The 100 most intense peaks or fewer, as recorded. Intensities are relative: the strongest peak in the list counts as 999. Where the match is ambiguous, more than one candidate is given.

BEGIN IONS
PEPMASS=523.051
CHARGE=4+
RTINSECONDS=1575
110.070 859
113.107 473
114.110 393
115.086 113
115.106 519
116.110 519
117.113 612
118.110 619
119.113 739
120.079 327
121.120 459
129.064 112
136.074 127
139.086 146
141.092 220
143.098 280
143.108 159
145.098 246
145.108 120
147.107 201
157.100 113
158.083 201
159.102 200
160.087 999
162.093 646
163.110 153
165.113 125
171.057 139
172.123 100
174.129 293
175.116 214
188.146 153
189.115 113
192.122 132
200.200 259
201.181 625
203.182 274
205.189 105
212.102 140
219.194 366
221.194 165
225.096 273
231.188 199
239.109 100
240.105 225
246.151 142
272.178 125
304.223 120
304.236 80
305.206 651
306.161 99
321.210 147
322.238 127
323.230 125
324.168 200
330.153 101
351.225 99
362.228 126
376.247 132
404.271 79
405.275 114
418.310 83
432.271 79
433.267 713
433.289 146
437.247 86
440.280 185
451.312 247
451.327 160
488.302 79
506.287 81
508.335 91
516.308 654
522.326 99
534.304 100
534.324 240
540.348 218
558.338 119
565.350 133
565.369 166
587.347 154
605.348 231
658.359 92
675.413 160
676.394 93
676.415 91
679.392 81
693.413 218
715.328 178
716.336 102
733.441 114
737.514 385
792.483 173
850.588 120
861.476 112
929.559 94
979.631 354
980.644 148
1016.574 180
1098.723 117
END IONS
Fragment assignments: immonium H (110.070); reporter (113.107); reporter (114.110); reporter (115.106); reporter (116.110); reporter (117.113); reporter (118.110); reporter (119.113); reporter (121.120); a1 (405.275); b1 (433.267); internal IVSH (437.247); y1 (451.312); b2-H2O (516.308); b2 (534.324); y7 2+ (558.338); y2 (565.369); b3-H2O (587.347); b3 (605.348); y3-NH3 (676.394); y3 (693.413); y4 (792.483); b5 (861.476); y5 (929.559); y6 (1016.574)
Possible identities: {"[iTRAQ8plex]-QTAQQIVSHVQNK[iTRAQ8plex]": "99%"}
Modifications: an iTRAQ 8-plex tag on the N-terminus and an iTRAQ 8-plex tag on K13 | Elemental formula: C76[13C]14H153N27[15N]2O27 | Calculated monoisotopic mass: 2088.1901 Da | Cleavages seen: 11 of 12 | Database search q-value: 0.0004 | Taxon: Mus musculus

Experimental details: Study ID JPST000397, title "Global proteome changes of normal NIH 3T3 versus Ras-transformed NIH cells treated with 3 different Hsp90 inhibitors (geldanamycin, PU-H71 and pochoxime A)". This sample is of Mus musculus origin. Sample conditions: material: cultured fibroblast cells; time: 24 h treatment; medium: DMEM with 10% fetal bovine serum; mixed in run: normal NIH-3T3 and Ras-transformed NIH-3T3 cells treated with vehicle (DMSO), geldanamycin, PU-H71 or pochoxime A. The peptides come from proteins digested with trypsin. Instrument for these spectra: TripleTOF 5600.